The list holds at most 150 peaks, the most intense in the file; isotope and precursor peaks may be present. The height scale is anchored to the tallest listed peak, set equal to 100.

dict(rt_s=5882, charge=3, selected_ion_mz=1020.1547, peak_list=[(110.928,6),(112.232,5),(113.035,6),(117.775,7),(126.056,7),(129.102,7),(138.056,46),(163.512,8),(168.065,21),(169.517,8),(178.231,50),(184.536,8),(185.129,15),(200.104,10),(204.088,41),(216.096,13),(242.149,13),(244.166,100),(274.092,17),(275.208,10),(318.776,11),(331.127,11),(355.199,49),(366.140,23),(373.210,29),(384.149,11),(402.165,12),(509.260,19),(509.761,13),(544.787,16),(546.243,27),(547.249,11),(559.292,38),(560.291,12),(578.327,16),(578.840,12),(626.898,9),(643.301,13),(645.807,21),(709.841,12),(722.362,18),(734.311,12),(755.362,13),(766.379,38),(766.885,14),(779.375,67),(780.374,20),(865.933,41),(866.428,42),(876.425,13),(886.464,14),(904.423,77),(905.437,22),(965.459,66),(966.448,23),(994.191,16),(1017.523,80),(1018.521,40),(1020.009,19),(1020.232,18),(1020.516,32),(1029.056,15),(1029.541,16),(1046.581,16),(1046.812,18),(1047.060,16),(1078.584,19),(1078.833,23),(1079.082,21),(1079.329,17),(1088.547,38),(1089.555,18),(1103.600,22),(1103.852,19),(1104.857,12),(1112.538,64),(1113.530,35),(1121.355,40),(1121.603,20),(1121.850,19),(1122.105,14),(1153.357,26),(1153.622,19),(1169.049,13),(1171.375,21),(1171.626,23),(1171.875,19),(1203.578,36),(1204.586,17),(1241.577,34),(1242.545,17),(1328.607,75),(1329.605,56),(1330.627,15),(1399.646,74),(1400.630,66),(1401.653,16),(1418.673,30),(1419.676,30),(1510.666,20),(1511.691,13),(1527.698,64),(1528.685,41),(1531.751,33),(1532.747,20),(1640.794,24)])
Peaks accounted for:
| m/z | ion |
|---|---|
| 244.166 | y2 |
| 1017.523 | b10 |
| 904.423 | b9 |
| 1328.607 | y10 |
| 1399.646 | y11 |
| 779.375 | y6 |
| 965.459 | y7 |
| 1400.630 | b14-H2O |
| 1112.538 | y8 |
| 1527.698 | y12 |
| 1329.605 | y10 isotope |
| 355.199 | y3-H2O |
| 1018.521 | b10 isotope |
| 559.292 | y4 |
| 1088.547 | b11 |
| 1203.578 | b12 |
| 1241.577 | y9 |
| 1531.751 | b15 |
| 1419.676 | b14 isotope |
| 1418.673 | b14 |
| 373.210 | y3 |
| 546.243 | b5 |
| 1640.794 | y13 |
| 780.374 | y6 isotope |
| 1510.666 | y12-NH3 |
| 1532.747 | b15 isotope |
| 722.362 | y5 |
| 1089.555 | b11 isotope |
| 1204.586 | b12 isotope |
| 1401.653 | b14-NH3 |
| 185.129 | IA internal |
| 755.362 | y12-H2O(2+) |
| 876.425 | y14-NH3(2+) |
| 560.291 | y4 isotope |
| 734.311 | b7 |
| 402.165 | ADSQ internal |
| 331.127 | DSQ internal |
| 547.249 | b5 isotope |
| 200.104 | QA internal |
| 129.102 | y1-H2O |
Hits:
* MPM[Oxidation]GLSTGLIADSQIQASEFWGYWEPK, 0.50
* M[Oxidation]PMGLSTGLIADSQIQASEFWGYWEPK, 0.45
The doubt is over which residue is modified.

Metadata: Enzymatic digestion was performed using trypsin. Which instrument and fragmentation? Orbitrap Fusion Lumos and HCD.